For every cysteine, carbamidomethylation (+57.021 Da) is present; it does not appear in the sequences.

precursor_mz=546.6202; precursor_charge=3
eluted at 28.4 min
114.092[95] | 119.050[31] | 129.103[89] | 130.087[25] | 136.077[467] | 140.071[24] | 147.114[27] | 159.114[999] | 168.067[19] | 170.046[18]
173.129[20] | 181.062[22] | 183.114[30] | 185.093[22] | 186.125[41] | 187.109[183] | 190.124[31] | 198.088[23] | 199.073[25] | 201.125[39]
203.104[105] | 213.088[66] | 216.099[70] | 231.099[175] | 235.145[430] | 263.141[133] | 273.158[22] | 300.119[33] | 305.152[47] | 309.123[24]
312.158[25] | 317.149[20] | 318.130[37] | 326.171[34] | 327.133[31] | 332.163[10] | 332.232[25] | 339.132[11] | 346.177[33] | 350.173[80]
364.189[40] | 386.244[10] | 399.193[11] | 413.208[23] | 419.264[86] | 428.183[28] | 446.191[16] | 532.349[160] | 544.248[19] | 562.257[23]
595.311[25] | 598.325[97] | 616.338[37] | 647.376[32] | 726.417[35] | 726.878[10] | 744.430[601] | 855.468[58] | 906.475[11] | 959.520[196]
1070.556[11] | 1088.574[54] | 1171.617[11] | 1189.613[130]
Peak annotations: 147.114 (y1) | 332.232 (y3) | 419.264 (y4) | 532.349 (y5) | 647.376 (y6) | 744.430 (y7) | 959.520 (y9) | 1088.574 (y10) | 1189.613 (y11) | 595.311 (y11++) | 187.109 (b2) | 350.173 (b3) | 129.103 (y1-H2O) | 130.087 (y1-NH3) | 726.417 (y7-H2O) | 855.468 (y8-NH3) | 1070.556 (y10-H2O) | 332.163 (b3-H2O) | 159.114 (a2) | 173.129 (VT-CO internal) | 183.114 (VT-H2O internal) | 185.093 (PD-CO internal) | 186.125 (GK internal) | 198.088 (SQ-H2O internal) | 201.125 (VT internal) | 203.104 (TE-CO internal) | 213.088 (PD internal) | 216.099 (SQ internal) | 231.099 (TE internal) | 235.145 (VY-CO internal) | 263.141 (VY internal) | 273.158 (SGK internal) | 300.119 (TES-H2O internal) | 318.130 (TES internal) | 326.171 (PDL internal) | 346.177 (YVT-H2O internal) | 364.189 (YVT internal) | 386.244 (LSGK internal) | 413.208 (PDLS internal) | 428.183 (SQPD internal) | 446.191 (TESQ internal) | 598.325 (PDLSGK internal) | 136.077 (imm(Y))
Hits:
#1 SVYVTESQPDLSGKK	99%
PTMs: none
Formula: C71H116N18O26
Share of listed intensity explained: 90%
Cleavages seen: 11 of 14
Residues whose order the peaks leave open: S1-V2, S7-Q8, G13-K14

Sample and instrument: Sample organism: Homo sapiens. The technique used to fragment the peptides was HCD.